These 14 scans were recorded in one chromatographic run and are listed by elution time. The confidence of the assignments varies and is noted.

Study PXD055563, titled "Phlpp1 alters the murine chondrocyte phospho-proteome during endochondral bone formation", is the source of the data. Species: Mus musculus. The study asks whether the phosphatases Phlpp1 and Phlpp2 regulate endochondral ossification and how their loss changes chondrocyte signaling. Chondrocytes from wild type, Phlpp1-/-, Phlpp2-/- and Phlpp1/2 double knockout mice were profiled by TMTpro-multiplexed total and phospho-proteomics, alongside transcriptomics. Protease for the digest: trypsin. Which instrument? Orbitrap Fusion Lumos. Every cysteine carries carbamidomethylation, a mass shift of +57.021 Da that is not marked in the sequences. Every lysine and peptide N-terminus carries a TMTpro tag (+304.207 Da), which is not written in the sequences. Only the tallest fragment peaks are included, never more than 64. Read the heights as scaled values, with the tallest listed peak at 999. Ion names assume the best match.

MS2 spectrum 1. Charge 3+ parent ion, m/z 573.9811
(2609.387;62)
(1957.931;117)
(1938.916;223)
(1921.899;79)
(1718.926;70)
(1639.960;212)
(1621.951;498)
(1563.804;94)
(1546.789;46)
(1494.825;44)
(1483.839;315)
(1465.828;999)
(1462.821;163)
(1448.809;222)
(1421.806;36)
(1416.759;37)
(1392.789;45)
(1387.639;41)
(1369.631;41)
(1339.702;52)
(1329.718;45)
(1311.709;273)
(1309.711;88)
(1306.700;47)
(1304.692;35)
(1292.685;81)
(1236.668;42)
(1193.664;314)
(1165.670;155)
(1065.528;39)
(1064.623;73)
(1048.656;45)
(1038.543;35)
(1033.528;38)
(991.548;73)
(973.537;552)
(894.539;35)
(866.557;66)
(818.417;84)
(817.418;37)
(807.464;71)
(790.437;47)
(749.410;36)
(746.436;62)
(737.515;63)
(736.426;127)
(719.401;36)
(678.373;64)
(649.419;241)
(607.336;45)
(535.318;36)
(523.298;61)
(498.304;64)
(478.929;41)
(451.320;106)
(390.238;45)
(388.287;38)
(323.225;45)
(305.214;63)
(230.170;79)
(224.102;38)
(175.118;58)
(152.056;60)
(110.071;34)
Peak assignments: 973.54 b7-H3PO4, 649.42 y3, 736.43 b4, 451.32 y1, 807.46 b5, 305.21 intact tag, 790.44 b5-NH3, 719.40 b4-NH3
Call: SSTRAPS[+79.9663]PTK [0.90]
Cleavages seen: 4 of 9
From protein: RNA-binding protein with serine-rich domain 1 (Rnps1, Q99M28)

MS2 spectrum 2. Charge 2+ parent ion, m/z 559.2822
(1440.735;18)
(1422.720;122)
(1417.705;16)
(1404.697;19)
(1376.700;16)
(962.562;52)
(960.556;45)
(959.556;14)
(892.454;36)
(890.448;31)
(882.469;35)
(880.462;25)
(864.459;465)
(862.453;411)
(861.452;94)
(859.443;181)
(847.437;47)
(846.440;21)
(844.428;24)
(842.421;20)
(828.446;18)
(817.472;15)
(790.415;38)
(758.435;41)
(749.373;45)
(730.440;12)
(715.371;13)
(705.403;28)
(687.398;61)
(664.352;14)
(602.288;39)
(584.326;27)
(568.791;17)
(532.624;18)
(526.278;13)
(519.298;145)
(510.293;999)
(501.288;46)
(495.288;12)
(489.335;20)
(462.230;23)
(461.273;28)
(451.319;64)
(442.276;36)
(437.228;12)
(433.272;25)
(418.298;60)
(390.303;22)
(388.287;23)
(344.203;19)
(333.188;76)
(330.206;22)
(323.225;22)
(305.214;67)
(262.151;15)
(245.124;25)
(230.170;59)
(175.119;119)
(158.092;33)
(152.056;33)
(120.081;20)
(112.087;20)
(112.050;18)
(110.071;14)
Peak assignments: 510.29 prec-H3PO4++, 175.12 y1, 333.19 y3, 305.21 intact tag, 687.40 b4-H3PO4, 418.30 b1, 758.44 b5-H3PO4, 602.29 y6-H3PO4, 158.09 y1-NH3, 245.12 y2-NH3, 462.23 y4, 390.30 a1, 112.09 imm(R-NH3), 489.34 b2, 262.15 y2
Call: IAS[+79.9663]EASR [0.99]
Cleavages seen: 6 of 6

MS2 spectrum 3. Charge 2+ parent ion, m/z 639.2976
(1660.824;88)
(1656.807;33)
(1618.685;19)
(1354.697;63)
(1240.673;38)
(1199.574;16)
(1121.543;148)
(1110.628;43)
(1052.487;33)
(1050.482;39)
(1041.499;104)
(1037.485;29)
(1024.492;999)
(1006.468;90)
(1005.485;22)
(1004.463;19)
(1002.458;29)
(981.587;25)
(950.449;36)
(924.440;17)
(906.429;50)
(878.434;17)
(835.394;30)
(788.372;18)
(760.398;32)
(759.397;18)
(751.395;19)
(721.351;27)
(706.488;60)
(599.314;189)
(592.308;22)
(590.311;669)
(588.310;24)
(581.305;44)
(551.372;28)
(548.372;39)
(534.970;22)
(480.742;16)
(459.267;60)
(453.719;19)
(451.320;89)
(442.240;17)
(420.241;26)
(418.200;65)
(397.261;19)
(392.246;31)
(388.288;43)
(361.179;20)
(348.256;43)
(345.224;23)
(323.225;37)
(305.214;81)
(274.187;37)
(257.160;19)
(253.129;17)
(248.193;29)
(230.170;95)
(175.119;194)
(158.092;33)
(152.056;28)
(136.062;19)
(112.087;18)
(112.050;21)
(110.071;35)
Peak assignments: 590.31 prec-H3PO4++, 175.12 y1, 305.21 intact tag, 459.27 y4, 906.43 b6-H3PO4, 274.19 y2, 158.09 y1-NH3, 392.25 b1, 835.39 b5-H3PO4, 721.35 b4-H3PO4, 588.31 y5, 345.22 y3, 592.31 b3-H3PO4, 257.16 y2-NH3, 788.37 y7-H3PO4, 112.09 imm(R-NH3), 442.24 y4-NH3
Call: SMS[+79.9663]ENAVR [0.95]
Cleavages seen: 6 of 7
From protein: Mitochondrial fission factor (Mff, Q6PCP5)

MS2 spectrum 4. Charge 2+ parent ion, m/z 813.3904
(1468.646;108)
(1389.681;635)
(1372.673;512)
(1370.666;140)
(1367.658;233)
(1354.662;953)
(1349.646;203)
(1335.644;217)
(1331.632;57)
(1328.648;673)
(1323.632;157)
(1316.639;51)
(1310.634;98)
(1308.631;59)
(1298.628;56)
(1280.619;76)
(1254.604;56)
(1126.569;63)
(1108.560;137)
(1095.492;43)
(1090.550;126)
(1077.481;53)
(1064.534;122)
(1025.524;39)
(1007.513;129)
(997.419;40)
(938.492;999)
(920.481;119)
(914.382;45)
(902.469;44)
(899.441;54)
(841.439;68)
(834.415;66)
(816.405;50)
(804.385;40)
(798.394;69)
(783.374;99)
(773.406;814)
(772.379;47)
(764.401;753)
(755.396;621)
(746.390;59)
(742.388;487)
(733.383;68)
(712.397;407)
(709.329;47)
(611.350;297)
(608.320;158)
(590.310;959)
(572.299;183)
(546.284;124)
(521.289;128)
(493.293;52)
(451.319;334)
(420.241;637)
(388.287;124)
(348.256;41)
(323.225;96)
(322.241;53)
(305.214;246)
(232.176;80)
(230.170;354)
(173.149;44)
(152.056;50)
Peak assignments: 938.49 y5, 590.31 b3-H3PO4, 764.40 prec-H3PO4++, 420.24 b1, 712.40 y3, 451.32 y1, 611.35 y2, 305.21 intact tag, 1108.56 y7-H3PO4, 1007.51 y6-H3PO4, 521.29 b2, 920.48 y5-H2O, 841.44 y4, 1077.48 b7-H3PO4, 493.29 a2, 816.41 b5-H3PO4, 914.38 b5, 997.42 b6-H2O, 804.39 prec-H2O++
Call: DTS[+79.9663]PETCK [0.99]
Cleavages seen: 7 of 7
From protein: Putative ATP-dependent RNA helicase DHX57 (Dhx57, Q6P5D3)

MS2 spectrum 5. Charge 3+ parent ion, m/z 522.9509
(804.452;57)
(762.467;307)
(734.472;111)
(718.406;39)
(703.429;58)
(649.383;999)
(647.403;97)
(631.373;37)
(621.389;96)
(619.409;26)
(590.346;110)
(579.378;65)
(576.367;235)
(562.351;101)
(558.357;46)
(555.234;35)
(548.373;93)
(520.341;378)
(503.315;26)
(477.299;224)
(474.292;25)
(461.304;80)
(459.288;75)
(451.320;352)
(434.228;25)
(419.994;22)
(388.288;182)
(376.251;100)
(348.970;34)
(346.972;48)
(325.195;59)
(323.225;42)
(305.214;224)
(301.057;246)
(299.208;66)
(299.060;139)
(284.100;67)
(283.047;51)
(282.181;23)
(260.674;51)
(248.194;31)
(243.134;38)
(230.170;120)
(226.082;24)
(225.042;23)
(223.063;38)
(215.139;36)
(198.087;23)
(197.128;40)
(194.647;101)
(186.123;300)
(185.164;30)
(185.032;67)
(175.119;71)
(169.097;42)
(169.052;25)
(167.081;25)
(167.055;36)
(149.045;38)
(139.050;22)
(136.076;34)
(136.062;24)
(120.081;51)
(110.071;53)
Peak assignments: 649.38 y3-NH3, 451.32 y1, 576.37 b3, 305.21 intact tag, 477.30 b2, 562.35 y2-NH3, 376.25 b1, 647.40 b4, 548.37 a3, 459.29 b2-H2O, 579.38 y2, 325.20 y3-NH3++, 558.36 b3-H2O, 619.41 a4
Call: ATVAS[+79.9663]SSQK [0.45]; or ATVASS[+79.9663]SQK [0.35]; or ATVASSS[+79.9663]QK [0.15]
From protein: Septin-9 (Septin9, Q80UG5)

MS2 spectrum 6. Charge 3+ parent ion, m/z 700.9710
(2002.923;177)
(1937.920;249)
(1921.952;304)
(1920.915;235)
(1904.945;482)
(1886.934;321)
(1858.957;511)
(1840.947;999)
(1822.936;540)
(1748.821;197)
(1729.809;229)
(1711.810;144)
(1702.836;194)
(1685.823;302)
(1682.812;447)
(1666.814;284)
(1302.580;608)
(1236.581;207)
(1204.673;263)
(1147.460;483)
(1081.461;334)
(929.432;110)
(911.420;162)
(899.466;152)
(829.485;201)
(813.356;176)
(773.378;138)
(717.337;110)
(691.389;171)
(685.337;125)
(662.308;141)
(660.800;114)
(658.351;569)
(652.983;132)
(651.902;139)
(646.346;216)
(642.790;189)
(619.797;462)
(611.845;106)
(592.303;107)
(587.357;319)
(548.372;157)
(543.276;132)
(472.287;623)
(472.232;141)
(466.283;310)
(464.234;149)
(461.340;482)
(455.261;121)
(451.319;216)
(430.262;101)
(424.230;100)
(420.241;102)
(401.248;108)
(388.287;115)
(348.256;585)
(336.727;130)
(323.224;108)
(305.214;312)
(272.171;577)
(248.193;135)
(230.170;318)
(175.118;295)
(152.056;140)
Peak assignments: 472.29 y4, 658.35 y6, 587.36 b3-H3PO4, 305.21 intact tag, 175.12 y1, 829.49 b5-H3PO4, 464.23 b5++, 773.38 y7, 685.34 b3, 455.26 y4-NH3, 929.43 y9-H3PO4
Call: RGS[+79.9663]LEM[+15.9949]SS[+79.9663]DGEPLSR [0.65]; or RGS[+79.9663]LEM[+15.9949]S[+79.9663]SDGEPLSR [0.35]
From protein: Zinc finger protein AEBP2 (Aebp2, Q9Z248)

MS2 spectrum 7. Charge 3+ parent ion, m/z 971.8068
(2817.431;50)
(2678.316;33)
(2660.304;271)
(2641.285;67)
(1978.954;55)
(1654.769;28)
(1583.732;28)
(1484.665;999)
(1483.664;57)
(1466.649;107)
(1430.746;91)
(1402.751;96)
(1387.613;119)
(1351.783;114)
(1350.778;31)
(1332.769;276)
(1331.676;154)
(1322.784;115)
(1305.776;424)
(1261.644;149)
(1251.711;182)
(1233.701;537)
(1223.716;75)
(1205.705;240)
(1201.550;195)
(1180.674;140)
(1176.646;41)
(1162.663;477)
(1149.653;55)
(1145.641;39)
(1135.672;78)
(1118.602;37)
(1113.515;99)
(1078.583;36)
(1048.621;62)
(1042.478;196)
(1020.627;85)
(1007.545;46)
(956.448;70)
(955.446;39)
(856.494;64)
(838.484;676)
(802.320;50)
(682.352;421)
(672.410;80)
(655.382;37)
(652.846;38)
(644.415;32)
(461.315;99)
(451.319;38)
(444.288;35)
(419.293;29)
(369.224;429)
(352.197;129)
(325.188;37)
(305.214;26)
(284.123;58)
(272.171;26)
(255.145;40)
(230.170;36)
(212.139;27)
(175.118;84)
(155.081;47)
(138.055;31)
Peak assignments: 838.48 b6-H3PO4, 1233.70 b10-H3PO4, 1162.66 b9-H3PO4, 369.22 y3, 682.35 y6, 1332.77 b11-H3PO4, 1042.48 y10, 1331.68 b10, 352.20 y3-NH3, 1466.65 y15-NH3, 1113.52 y11, 461.32 b1, 1402.75 a11, 1430.75 b11, 175.12 y1, 672.41 b4, 1048.62 b8-H3PO4, 284.12 int(PGE), 1483.66 y15, 155.08 int(PG), 255.15 y2-NH3, 955.45 y9, 325.19 int(PLN), 655.38 b4-NH3, 644.42 a4, 305.21 intact tag, 272.17 y2
Call: RPGGPS[+79.9663]PLNAVPGESASGSEPSEPPR [0.99]
Cleavages seen: 11 of 25
From protein: Protein PRRC2A (Prrc2a, Q7TSC1)

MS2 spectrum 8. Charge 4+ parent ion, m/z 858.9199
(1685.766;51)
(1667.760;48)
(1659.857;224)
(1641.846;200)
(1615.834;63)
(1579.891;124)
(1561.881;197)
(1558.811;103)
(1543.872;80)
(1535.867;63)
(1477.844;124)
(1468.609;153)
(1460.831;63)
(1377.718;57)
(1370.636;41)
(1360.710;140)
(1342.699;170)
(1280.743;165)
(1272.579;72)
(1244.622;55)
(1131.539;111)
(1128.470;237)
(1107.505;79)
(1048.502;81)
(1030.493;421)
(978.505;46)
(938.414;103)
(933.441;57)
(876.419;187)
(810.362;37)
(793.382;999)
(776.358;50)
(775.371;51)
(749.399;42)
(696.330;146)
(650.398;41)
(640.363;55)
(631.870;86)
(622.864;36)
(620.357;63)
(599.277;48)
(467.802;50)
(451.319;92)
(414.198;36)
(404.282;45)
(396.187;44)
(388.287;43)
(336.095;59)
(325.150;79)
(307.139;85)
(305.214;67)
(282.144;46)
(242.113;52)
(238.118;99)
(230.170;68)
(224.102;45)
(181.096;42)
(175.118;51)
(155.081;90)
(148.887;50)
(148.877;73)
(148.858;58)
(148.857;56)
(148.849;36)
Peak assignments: 793.38 y7, 1030.49 y10-H3PO4, 1128.47 y10, 1659.86 b11-H2O, 876.42 y8-H3PO4, 1280.74 b8-H3PO4, 696.33 y6, 1360.71 b8-H2O, 1579.89 b11-H3PO4, 1131.54 y11-H3PO4, 1558.81 b10-H2O, 155.08 int(PG), 305.21 intact tag, 336.10 int(PGT[+79.9663]), 933.44 y9-H3PO4, 1244.62 y12-H3PO4, 242.11 int(PGS), 175.12 y1, 775.37 y7-H2O, 467.80 b4-H3PO4++, 776.36 y7-NH3, 599.28 y5, 282.14 int(PPS), 224.10 int(PGS-H2O), 414.20 int(PGSTA)
Call: AGKS[+79.9663]GTSTPTTPGSTAITPGT[+79.9663]PPSYSSR [0.70]; or AGKSGTST[+79.9663]PTTPGSTAITPGT[+79.9663]PPSYSSR [0.05]; or AGKSGT[+79.9663]STPTTPGSTAITPGT[+79.9663]PPSYSSR [0.05]; or other [0.20]
From protein: Microtubule-associated protein 2 (Map2, P20357)

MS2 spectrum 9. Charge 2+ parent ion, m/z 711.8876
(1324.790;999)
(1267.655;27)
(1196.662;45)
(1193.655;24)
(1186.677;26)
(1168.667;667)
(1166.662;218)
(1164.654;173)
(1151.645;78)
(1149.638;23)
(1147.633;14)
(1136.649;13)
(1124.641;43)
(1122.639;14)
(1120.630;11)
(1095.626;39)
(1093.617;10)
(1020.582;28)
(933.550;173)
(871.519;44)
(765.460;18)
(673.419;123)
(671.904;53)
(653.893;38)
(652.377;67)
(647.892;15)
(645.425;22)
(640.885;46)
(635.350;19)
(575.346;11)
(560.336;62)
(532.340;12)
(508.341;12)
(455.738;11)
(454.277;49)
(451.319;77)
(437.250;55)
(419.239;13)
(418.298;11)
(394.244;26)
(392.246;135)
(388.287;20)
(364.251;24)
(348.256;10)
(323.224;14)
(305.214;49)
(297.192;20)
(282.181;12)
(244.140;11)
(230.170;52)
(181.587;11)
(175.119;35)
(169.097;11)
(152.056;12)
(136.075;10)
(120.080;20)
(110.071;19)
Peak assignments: 933.55 y9-H3PO4, 392.25 b1, 673.42 b4, 652.38 y6-H3PO4, 560.34 b3, 454.28 y4-H3PO4, 305.21 intact tag, 871.52 b6, 175.12 y1, 364.25 a1, 645.43 a4, 765.46 y7-H3PO4, 532.34 a3, 244.14 y2-H3PO4
Call: SPALPTPLS[+79.9663]R [0.99]
Cleavages seen: 5 of 9
From protein: Metal transporter CNNM4 (Cnnm4, Q69ZF7)

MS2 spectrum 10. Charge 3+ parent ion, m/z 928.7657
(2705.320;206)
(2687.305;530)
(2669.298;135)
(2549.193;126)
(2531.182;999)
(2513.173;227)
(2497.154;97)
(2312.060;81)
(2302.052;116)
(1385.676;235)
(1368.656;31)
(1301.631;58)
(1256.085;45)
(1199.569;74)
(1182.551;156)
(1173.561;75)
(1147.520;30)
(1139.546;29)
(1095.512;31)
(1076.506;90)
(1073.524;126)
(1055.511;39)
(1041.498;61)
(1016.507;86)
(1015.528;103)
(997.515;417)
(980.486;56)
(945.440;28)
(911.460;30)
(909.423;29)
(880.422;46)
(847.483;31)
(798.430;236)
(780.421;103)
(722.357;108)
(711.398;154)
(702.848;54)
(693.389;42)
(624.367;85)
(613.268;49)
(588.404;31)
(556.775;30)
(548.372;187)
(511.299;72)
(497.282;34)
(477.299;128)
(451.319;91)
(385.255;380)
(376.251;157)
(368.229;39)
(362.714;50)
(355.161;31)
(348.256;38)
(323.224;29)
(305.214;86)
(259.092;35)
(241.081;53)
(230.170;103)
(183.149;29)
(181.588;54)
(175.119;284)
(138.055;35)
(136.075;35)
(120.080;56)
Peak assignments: 997.52 y10-H3PO4, 385.26 y3, 175.12 y1, 798.43 b5, 1385.68 y14-H3PO4, 376.25 b1, 711.40 b4, 477.30 b2, 1073.52 b8, 2302.05 b21-H3PO4, 780.42 b5-H2O, 305.21 intact tag, 1016.51 b7, 624.37 b3, 1199.57 y12-H3PO4, 511.30 y5-H3PO4, 1301.63 b10, 120.08 imm(F), 362.71 y7-H3PO4++, 693.39 b4-H2O, 368.23 y3-NH3, 1055.51 b8-H2O, 348.26 a1, 911.46 b6-H2O, 556.78 y11-H3PO4++
Call: ATFSSMSGLDSVSDSGEGRGS[+79.9663]PLR [0.99]
Cleavages seen: 10 of 23
From protein: LIM domain only 7 (Lmo7, A0AAQ4VMW3)

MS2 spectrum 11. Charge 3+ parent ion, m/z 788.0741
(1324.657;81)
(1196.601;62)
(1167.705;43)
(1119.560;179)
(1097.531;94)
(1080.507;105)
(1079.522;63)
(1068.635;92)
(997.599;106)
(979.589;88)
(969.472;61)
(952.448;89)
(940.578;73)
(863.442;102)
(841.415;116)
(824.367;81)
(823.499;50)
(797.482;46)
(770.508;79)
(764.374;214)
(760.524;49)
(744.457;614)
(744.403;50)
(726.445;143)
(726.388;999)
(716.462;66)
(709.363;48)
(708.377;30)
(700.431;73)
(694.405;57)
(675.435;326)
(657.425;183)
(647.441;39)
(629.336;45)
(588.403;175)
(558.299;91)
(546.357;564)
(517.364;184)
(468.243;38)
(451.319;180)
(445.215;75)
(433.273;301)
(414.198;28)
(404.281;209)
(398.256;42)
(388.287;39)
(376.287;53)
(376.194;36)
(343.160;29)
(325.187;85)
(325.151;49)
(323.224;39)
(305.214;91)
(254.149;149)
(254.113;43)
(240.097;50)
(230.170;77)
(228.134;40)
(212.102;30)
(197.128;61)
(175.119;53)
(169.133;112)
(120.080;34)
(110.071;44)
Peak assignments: 726.39 y7-H3PO4, 744.46 b4, 546.36 b2, 433.27 b1, 254.15 int(PVG), 726.45 b4-H2O, 841.42 y8-H3PO4, 169.13 int(PV-CO), 997.60 b7, 1097.53 y10-H3PO4, 1068.64 b8, 305.21 intact tag, 558.30 y5-H3PO4, 979.59 b7-H2O, 325.19 int(PVGA), 824.37 y7, 1324.66 y13-H3PO4, 445.22 y4-H3PO4, 940.58 b6, 716.46 a4, 1196.60 y11-H3PO4, 969.47 y9-H3PO4, 197.13 int(PV), 175.12 y1, 823.50 b5-H2O, 629.34 y6-H3PO4, 1167.71 b9, 228.13 int(VQ), 376.19 y3
Call: QLPTPVGAVQQDPALS[+79.9663]SNR [0.90]; or QLPTPVGAVQQDPALSS[+79.9663]NR [0.05]
Cleavages seen: 10 of 18
From protein: Casein kinase I isoform gamma-3 (Csnk1g3, Q8C4X2)

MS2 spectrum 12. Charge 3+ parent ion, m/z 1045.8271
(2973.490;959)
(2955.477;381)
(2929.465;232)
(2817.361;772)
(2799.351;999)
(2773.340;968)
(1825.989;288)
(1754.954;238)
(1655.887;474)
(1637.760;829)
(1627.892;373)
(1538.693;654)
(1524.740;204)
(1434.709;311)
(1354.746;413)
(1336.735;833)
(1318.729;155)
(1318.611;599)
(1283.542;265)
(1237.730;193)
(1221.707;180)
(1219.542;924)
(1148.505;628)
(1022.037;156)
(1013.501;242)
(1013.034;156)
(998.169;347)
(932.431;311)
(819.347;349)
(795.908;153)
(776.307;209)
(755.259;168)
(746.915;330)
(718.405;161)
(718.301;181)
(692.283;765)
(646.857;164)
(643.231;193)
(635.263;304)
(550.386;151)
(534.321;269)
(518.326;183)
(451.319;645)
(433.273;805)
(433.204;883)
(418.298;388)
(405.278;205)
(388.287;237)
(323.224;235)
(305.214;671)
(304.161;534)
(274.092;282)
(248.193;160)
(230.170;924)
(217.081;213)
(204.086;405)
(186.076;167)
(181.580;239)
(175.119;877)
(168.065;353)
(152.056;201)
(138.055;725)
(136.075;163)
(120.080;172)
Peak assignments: 1219.54 y11-CH4SO, 433.20 y3, 175.12 y1, 1336.74 b7-H3PO4, 1637.76 y15-CH4SO, 433.27 b1, 305.21 intact tag, 1538.69 y14-CH4SO, 1148.51 y10-CH4SO, 1318.61 y12-CH4SO, 304.16 y2, 1655.89 b10-H3PO4, 819.35 y7-CH4SO, 746.92 b9-H3PO4++, 1434.71 b7, 932.43 y8-CH4SO, 635.26 y5, 1825.99 b12-H3PO4, 534.32 b2, 1283.54 y11, 1754.95 b11-H3PO4, 405.28 a1, 518.33 b4-H3PO4++, 718.30 y6-CH4SO, 1221.71 b6-H3PO4, 136.08 imm(Y), 718.41 b8-H3PO4++, 795.91 b9++
Call: QTS[+79.9663]KGEDVGYVASEITM[+15.9949]SDEER [0.95]
Cleavages seen: 9 of 21
From protein: SAM and SH3 domain-containing protein 1 (Sash1, P59808)

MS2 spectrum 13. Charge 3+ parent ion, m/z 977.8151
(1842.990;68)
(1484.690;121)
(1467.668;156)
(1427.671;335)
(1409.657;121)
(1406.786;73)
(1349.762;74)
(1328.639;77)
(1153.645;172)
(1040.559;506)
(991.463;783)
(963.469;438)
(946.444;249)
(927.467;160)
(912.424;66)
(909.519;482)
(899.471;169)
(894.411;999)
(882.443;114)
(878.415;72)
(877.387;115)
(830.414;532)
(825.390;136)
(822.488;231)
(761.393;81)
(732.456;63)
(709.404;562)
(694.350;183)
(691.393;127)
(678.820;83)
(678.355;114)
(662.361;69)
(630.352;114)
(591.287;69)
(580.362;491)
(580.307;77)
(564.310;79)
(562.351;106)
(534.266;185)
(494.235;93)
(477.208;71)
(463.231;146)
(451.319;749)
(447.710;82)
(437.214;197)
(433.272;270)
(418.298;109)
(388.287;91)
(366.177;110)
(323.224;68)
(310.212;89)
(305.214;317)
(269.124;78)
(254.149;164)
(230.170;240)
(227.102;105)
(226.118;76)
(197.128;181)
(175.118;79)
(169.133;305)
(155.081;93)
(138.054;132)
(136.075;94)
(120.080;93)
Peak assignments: 894.41 b5-H3PO4, 991.46 b6-H3PO4, 451.32 y1, 709.40 y3, 1040.56 y6, 580.36 y2, 909.52 y5, 1427.67 b11-H3PO4, 305.21 intact tag, 169.13 int(PV-CO), 433.27 b1, 822.49 y4, 437.21 int(PPGNA), 534.27 int(PPPGNA), 694.35 b3, 197.13 int(PV), 1153.65 y7, 254.15 int(GPV), 463.23 int(PPPGN), 825.39 b4, 691.39 y3-H2O, 1484.69 b12-H3PO4, 630.35 b3-CH4SO, 366.18 int(PPGN), 562.35 y2-H2O, 494.24 int(PPGNAG), 155.08 int(PG), 310.21 int(PVI), 761.39 b4-CH4SO, 269.12 int(PGN), 580.31 b2, 226.12 int(AGP), 1349.76 y9, 1406.79 y10, 1842.99 y15
Call: QM[+15.9949]NMS[+79.9663]PPPGNAGPVIMSLEEK [0.80]; or QMNM[+15.9949]S[+79.9663]PPPGNAGPVIMSLEEK [0.20]

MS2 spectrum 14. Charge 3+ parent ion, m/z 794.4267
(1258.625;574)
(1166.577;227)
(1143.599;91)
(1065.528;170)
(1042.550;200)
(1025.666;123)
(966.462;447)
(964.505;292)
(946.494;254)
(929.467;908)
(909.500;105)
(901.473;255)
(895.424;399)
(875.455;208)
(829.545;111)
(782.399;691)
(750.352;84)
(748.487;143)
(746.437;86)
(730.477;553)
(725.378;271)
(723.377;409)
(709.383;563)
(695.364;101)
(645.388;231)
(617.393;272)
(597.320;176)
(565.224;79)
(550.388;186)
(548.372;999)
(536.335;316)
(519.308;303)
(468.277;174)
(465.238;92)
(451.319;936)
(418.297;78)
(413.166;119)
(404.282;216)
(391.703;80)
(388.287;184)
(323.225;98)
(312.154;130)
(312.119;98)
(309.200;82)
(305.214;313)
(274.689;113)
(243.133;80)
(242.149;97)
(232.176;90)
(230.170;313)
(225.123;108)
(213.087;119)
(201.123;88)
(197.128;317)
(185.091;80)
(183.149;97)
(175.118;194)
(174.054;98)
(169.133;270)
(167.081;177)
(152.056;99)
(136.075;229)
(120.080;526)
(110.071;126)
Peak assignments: 548.37 y2, 451.32 y1, 929.47 b5, 782.40 b4, 1258.63 b8, 730.48 y4-H3PO4, 120.08 imm(F), 197.13 int(PV), 305.21 intact tag, 617.39 y3-H3PO4, 725.38 b3, 169.13 int(PV-CO), 901.47 a5, 136.08 imm(Y), 1042.55 b6, 597.32 b2, 468.28 b1, 312.15 int(DPV), 1025.67 y7-H3PO4, 213.09 int(DP), 274.69 y2++, 829.55 y5-H3PO4, 1143.60 b7, 309.20 y3-H3PO4++, 185.09 int(DP-CO)
Call: YEQGFITDPVVLS[+79.9663]PK [0.99]
Cleavages seen: 10 of 14
From protein: Inosine-5'-monophosphate dehydrogenase 2 (Impdh2, P24547)